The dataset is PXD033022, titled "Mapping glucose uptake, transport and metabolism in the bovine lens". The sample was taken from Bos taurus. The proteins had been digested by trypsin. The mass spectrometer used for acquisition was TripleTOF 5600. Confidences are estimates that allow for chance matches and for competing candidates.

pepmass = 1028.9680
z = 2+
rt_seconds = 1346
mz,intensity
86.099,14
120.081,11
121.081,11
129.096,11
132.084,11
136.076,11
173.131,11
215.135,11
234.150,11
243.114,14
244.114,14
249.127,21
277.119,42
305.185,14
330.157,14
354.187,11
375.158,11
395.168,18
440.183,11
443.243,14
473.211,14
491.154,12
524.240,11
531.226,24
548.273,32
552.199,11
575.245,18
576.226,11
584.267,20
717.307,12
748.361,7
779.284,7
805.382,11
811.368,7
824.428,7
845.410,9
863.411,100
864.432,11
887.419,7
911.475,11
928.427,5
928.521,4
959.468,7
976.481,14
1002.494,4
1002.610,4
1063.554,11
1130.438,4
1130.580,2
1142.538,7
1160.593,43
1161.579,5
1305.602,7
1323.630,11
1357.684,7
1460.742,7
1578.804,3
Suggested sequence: FELNDDYPSLPSMGWASK 0.90
Modified residues: none
Calculated mass: 2055.9248 Da
Error: -1.6 ppm
Bond coverage: 7 of 17
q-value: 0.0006
Taxon: Bos taurus
Measured neutral mass: 2055.921 Da
Order taken from the database: F1-E2, L3-D6, P8-S9, P11-M13, G14-W15, A16-K18
Peaks accounted for: y3 = 305.19, y5 = 548.27, y8 = 863.41, y9 = 976.48, y11 = 1160.59, y12 = 1323.63, b2 = 277.12, y8-H2O = 845.41, y9-NH3 = 959.47, a2 = 249.13, imm(L/I) = 86.10, imm(F) = 120.08, imm(Y) = 136.08